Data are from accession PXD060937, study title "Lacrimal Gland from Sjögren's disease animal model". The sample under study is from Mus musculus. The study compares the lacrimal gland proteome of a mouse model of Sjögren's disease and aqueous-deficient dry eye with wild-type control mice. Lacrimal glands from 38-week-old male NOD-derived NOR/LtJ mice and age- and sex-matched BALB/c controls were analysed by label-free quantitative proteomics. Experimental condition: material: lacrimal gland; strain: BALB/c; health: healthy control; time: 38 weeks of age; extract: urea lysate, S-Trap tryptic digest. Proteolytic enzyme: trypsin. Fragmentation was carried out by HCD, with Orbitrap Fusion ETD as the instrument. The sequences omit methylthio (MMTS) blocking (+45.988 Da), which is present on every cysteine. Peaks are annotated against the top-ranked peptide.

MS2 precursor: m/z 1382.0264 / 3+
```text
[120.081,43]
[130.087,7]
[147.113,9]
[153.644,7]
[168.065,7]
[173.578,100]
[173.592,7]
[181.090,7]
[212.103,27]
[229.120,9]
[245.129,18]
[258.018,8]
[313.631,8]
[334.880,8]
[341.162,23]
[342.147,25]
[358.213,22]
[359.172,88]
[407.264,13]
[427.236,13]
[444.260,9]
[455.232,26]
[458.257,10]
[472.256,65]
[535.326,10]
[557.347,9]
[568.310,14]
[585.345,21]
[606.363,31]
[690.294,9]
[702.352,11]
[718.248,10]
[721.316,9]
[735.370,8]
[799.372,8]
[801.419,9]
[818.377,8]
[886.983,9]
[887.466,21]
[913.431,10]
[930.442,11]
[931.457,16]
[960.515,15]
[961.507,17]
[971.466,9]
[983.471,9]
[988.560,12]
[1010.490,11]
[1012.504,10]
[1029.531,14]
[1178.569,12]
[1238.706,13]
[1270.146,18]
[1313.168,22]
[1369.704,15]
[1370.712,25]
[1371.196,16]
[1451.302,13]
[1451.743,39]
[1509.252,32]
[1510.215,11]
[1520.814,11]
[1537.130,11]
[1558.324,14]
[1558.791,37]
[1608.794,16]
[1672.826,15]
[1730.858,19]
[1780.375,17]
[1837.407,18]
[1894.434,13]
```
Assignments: Imm-F (120.081), y1-NH3+ (130.087), y1+ (147.113), b2+ (212.103), int EV (229.120), int PF (245.129), b3-H2O+ (341.162), b3-NH3+ (342.147), int PFL (358.213), b3+ (359.172), y3+ (407.264), y8-H2O++ (444.260), b4-NH3+ (455.232), b4+ (472.256), y4+ (535.326), a5+ (557.347), b5-NH3+ (568.310), b5+ (585.345), y5+ (606.363), b7+ (801.419), y15++ (886.983), b8-NH3+ (913.431), b8+ (930.442), y16++ (960.515), b9-NH3+ (1012.504), b9+ (1029.531), b24++ (1313.168), y25++ (1369.704), y32++ (1780.375)
Interpretation: NPFLITDEVVDYISGGGFSNVFPRPPYQEEAVAQFLK
Certainty: 0.90
Mods: none | Elemental formula: C193H283N45O57 | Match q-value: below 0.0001 | Order not fixed by the main ion series: N1-P2, T6-D7, V10-Y12, I13-V21, P23-R24, P25-V32, F35-L36